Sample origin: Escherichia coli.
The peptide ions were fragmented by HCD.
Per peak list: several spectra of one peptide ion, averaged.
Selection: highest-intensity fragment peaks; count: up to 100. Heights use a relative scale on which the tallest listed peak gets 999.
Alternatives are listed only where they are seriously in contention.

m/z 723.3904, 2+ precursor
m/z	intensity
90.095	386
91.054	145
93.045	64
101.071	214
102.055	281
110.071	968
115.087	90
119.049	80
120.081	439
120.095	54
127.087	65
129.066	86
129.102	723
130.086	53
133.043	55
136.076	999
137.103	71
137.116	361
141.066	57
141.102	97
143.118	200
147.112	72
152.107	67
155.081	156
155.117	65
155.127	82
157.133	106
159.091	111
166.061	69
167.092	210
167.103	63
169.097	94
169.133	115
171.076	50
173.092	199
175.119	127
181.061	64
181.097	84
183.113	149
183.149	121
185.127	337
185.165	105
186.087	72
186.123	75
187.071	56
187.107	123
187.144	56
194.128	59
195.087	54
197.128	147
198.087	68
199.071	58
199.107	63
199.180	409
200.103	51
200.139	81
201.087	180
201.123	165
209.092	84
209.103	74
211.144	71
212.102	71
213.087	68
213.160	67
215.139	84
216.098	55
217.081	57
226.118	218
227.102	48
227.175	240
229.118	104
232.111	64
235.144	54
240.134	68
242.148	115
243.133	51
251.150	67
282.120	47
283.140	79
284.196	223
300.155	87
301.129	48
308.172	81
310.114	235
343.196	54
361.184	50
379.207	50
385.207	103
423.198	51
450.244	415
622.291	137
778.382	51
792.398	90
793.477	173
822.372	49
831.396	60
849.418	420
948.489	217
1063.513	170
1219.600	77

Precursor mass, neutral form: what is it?
It comes to 1444.766 Da, via (m/z − 1.00728) × 2.

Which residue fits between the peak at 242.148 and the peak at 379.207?
The interval measures 137.059 and matches histidine (H), residue mass 137.059.

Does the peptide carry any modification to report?
Yes. What should be reported: a heavy SILAC label on R15.

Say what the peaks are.
110.071: H immonium, 185.127: y1+, 199.180: a2+, 227.175: b2+, 242.148: y2+, 284.196: b3+, 379.207: y3+, 385.207: LGVD internal, 450.244: y4+, 622.291: y6+, 792.398: y8+, 849.418: y9+, 948.489: y10+, 1063.513: y11+, 1219.600: y13+

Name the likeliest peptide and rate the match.
* LLGVDVGGIGDAHGR(+10) (very strong)